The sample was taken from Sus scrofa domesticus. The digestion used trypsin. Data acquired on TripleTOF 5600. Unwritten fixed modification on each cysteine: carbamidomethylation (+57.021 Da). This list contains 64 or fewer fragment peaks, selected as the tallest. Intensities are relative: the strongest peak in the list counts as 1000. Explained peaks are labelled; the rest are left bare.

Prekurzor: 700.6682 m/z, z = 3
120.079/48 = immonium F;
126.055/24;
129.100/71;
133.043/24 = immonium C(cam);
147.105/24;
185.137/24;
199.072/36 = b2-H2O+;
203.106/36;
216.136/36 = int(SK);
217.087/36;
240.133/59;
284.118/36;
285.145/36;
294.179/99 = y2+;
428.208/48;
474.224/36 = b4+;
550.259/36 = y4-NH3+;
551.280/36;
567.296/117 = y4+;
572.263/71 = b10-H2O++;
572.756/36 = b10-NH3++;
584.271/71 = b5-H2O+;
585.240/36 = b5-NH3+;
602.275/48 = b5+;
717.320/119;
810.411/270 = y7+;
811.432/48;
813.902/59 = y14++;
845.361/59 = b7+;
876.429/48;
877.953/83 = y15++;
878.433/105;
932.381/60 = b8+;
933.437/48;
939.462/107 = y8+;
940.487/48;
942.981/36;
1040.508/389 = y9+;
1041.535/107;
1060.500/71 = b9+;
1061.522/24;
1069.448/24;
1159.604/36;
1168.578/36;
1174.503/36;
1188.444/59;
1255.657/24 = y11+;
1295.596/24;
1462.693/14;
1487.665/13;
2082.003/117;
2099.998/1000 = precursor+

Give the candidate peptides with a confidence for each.
DTEKQDQSKTEGSVCLFK (firm)

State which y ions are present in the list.
y2, y4, y7, y8, y9, y11, y14 and y15.